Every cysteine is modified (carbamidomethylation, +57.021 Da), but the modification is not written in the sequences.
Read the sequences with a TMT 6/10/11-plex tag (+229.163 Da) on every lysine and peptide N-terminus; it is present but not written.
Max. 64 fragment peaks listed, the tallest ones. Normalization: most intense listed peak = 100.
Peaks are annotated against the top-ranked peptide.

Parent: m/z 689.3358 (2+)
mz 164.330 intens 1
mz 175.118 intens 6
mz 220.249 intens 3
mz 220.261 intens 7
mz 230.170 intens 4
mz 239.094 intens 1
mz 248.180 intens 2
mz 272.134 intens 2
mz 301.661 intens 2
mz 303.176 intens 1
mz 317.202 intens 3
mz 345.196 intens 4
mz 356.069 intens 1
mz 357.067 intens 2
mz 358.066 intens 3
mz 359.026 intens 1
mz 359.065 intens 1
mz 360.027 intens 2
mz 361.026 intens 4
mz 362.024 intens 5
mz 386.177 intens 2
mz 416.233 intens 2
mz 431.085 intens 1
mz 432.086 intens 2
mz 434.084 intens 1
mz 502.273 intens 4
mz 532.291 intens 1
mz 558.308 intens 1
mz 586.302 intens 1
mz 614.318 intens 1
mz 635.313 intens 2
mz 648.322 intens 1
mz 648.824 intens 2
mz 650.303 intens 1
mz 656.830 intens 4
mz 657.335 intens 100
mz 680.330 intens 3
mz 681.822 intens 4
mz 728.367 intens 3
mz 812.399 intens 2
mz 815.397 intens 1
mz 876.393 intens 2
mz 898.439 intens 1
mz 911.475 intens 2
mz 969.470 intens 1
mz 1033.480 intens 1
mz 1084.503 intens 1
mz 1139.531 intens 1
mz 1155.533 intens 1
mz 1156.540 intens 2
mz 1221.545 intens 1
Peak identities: y1 175.118 | whole tag 230.170 | y2-17 272.134 | a1 317.202 | b1 345.196 | y3-17 386.177 | b2 416.233 | y4 502.273 | b4-64 586.302 | b4 650.303 | precursor-64^2 657.335 | precursor-18^2 680.330 | y6 728.367 | b6-64 812.399 | y7 815.397 | b6 876.393 | y8-64 898.439 | y9-64 969.470 | y9 1033.480
Proposed sequence: DAM(ox)SPEVNNR (very high, 99%)
Elemental formula: C52[13C]4H93N16[15N]O21S; Bonds covered: 6 of 9; Neutral mass: 1376.657 Da

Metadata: The sample material stems from Oceanidesulfovibrio marinus. Cells lysed by sonication in 8 M urea; reduced, alkylated, trypsin digested; TMT labelled, pooled; high-pH reverse-phase fractionation; nanoLC-MS/MS on Q Exactive Plus, NSI positive mode, data-dependent acquisition. The sample: run type: fraction series; strain: CS1; material: cells. The digest was prepared with trypsin. Instrument: Q Exactive Plus (fragmentation by HCD).